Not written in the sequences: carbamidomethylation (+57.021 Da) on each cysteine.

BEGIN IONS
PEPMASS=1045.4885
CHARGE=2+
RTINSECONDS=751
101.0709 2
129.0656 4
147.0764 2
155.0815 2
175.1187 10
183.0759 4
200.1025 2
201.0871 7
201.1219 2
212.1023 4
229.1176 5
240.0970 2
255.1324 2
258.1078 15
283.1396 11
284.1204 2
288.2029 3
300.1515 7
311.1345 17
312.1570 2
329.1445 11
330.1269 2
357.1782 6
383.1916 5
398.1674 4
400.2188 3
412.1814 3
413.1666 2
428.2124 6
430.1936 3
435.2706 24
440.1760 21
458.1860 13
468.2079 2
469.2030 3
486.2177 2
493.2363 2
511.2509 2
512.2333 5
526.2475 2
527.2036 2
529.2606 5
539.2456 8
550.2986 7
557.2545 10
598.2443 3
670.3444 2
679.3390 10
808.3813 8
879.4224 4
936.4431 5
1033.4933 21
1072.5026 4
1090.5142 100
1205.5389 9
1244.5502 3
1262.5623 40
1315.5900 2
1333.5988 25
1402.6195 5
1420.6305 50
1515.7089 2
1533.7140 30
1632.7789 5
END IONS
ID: EAGAEVLSAGDGPGAEEDFLR
Probability correct: 99%
Alternatives: none in contention
PTMs: none
Chemical formula: C88H136N24O35
Theoretical neutral mass: 2088.9600 Da
Cleavages seen: 19 of 20
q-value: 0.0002
Observed mass: 2088.962 Da
Order not fixed by the main ion series: E1-A2
Peak identities:
y10+: 1090.51
y14+: 1420.63
y12+: 1262.56
y15+: 1533.71
y13+: 1333.60
y3+: 435.27
y9+: 1033.49
b5-H2O+: 440.18
b4-H2O+: 311.13
b3+: 258.11
b5+: 458.19
int. GPGA: 283.14
b4+: 329.14
y1+: 175.12
y5+: 679.34
b6+: 557.25
y11+: 1205.54
b6-H2O+: 539.25
y6+: 808.38
y4+: 550.30
b2+: 201.09
int. GAEV: 357.18
y8+: 936.44
a6+: 529.26
y14-H2O+: 1402.62
y16+: 1632.78
int. EV: 229.12
y7+: 879.42
int. AG: 129.07
b2-H2O+: 183.08
int. GPG: 212.10
y10-H2O+: 1072.50
y12-H2O+: 1244.55
y2+: 288.20
a5+: 430.19
int. AEE: 330.13
int. LS: 201.12
y13-H2O+: 1315.59
b3-H2O+: 240.10
y15-H2O+: 1515.71
int. AG-CO: 101.07
int. AGA: 200.10
int. GP: 155.08
b7+: 670.34

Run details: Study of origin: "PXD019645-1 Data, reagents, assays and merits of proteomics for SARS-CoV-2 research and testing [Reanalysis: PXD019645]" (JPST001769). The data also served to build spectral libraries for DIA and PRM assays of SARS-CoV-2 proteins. Proteins were subjected to digestion with trypsin. MS instrument: Orbitrap Fusion Lumos.